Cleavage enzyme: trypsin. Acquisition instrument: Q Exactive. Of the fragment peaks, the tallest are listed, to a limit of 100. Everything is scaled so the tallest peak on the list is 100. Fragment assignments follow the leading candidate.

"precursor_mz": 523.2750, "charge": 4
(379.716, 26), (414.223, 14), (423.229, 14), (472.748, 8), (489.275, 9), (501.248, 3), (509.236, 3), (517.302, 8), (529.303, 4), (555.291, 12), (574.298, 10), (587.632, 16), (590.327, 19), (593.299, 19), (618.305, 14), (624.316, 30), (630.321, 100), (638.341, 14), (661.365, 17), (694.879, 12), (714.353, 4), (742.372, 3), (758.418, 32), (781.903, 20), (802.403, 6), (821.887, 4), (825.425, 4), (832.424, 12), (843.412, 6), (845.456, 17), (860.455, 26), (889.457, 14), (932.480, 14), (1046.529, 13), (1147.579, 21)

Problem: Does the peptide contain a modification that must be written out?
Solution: Yes, it is modified: propionamide on C6.

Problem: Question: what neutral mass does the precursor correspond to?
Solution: In daltons, 2089.071, from (m/z − 1.00728) × 4.

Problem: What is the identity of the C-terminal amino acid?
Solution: Lysine (K).

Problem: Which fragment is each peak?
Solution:
y4 489.275
y5 618.305
y8 860.455
y9 1046.529
y10 1147.579
y10²⁺ 574.298
y11²⁺ 638.341
y12²⁺ 694.879
y13²⁺ 781.903
y14²⁺ 832.424
y14³⁺ 555.291
y15²⁺ 889.457
y15³⁺ 593.299
y8-NH3 843.412

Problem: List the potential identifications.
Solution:
  ALQNTC[Propionamide]LKTWGGKEENVK	0.90

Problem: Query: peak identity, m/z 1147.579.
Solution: m/z 1147.579: y10, the last 10 residues (TWGGKEENVK), charge 1+.

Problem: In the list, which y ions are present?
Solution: y4, y5, y8, y9, y10, y11, y12, y13, y14 and y15.